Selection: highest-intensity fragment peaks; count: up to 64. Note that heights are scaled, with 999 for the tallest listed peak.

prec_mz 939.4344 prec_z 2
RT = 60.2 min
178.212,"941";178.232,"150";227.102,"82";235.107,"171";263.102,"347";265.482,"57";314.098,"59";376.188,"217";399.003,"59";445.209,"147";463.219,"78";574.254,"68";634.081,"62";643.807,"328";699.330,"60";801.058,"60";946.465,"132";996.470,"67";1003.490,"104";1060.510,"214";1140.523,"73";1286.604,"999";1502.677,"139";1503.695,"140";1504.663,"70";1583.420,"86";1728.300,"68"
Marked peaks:
| m/z | ion |
|---|---|
| 227.102 | internal EP |
| 235.107 | a2 |
| 263.102 | b2 |
| 376.188 | b3 |
| 445.209 | b4-18 |
| 463.219 | b4 |
| 574.254 | b5-18 |
| 643.807 | y11^2 |
| 946.465 | y7 |
| 1003.490 | y8 |
| 1060.510 | y9 |
| 1286.604 | y11 |
| 1502.677 | y13 |
Proposed peptide: DFLSEPEGGPEMAK[+114.0429]EK, high, 90%
Modified residues: a diglycine remnant of ubiquitin on K14
Formula: C80H124N20O30S
Theoretical neutral mass: 1876.8513 Da
Precursor mass error: +1.6 ppm
Cleavages seen: 7 of 15
Organism: Homo sapiens
Neutral mass: 1876.854 Da
Stretches of unproven order: D1-F2, P6-E7, P10-K16

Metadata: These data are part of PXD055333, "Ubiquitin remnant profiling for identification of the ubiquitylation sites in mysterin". Derived from Homo sapiens. Experimental condition: strain: HEK293T; material: cells; genotype: mysterin RZ finger mutant (H4509A) overexpression; extract: K-ε-GG ubiquitin remnant peptide enrichment. The protease here was trypsin. Spectra from Orbitrap Fusion Lumos, fragmentation method HCD.